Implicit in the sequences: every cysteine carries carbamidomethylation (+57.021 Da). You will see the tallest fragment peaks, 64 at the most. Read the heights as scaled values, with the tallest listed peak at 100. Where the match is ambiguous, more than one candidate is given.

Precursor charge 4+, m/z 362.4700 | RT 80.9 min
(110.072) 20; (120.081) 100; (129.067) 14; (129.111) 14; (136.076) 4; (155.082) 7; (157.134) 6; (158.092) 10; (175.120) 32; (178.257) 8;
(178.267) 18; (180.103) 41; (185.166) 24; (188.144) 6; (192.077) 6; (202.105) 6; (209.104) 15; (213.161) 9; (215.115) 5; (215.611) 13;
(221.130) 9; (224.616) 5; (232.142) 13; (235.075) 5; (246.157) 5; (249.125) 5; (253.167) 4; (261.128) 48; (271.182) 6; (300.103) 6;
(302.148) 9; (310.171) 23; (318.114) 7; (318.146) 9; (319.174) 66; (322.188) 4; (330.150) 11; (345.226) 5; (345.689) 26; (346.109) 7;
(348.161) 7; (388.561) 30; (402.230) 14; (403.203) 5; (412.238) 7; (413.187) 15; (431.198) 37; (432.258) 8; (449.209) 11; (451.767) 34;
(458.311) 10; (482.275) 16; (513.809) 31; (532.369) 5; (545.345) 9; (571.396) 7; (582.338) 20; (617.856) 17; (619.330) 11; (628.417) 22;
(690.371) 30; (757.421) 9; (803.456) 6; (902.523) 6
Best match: VIAHLRPDLLSGR, firm, 99%
Calculated monoisotopic mass: 1445.8467 Da
Precursor mass error: +2.9 ppm
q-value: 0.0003
Organism: Rhizobium etli
Neutral mass: 1445.851 Da
Stretches of unproven order: V1-I2, L5-R6, P7-D8
Assignments:
- 175.120: y1
- 232.142: y2
- 319.174: y3
- 432.258: y4
- 545.345: y5
- 757.421: y7
- 513.809: y9^2+
- 582.338: y10^2+
- 388.561: y10^3+
- 617.856: y11^2+
- 412.238: y11^3+
- 213.161: b2
- 902.523: b8
- 451.767: b8^2+
- 158.092: y1-NH3
- 215.115: y2-NH3
- 302.148: y3-NH3
- 185.166: a2
- 322.188: internal IAH
- 482.275: internal LRPD
- 110.072: imm H

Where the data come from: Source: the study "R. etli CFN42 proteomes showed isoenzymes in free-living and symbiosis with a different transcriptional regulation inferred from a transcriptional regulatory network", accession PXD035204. The biological material was derived from Rhizobium etli CFN 42. Sample details: strain: CFN42; material: bacteroids from root nodules; setting: symbiosis with Phaseolus vulgaris; time: 18 days post-inoculation. Protease used: trypsin. The peptide ions were fragmented by HCD; the mass spectrometer was LTQ.